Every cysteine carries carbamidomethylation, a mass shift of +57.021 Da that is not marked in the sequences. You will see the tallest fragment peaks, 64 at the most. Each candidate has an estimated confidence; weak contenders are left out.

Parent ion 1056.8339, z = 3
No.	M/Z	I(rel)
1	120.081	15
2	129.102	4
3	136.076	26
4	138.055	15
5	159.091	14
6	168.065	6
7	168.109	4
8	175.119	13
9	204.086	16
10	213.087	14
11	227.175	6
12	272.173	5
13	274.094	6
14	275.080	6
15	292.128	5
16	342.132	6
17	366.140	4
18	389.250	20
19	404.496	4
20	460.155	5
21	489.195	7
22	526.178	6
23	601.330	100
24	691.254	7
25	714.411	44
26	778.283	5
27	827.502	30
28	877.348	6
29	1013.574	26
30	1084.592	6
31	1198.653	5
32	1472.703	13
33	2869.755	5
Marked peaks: y1 +R at 175.119, y3 +LT at 389.250, y5 +PD at 601.330, y6 +L at 714.411, y7 +L at 827.502, y8 +W at 1013.574, y10 +NA at 1198.653, y12 +NC at 1472.703, b6 at 691.254, b7 +S at 778.283, b5-H2O at 526.178, internal DP at 213.087, internal LL at 227.175, internal NC at 275.080, internal PDEF at 489.195, imm(F) at 120.081, imm(Y) at 136.076, imm(W) at 159.091
Candidate: SDPDEFSSDVLLYQ[+0.9840]VNCNAWLLPDLTR (prob. 0.65) / SDPDEFSSDVLLYQVNCNAWLLPDLTR at M+1 (prob. 0.15) / SDPDEFSSDVLLYQVN[+0.9840]CNAWLLPDLTR (prob. 0.05)

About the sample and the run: The biological source of the sample is Homo sapiens. Sample details: material: cerebrospinal fluid; method: label-free nanoLC-MS/MS, Q Exactive DDA Top12. Fragmentation type: HCD.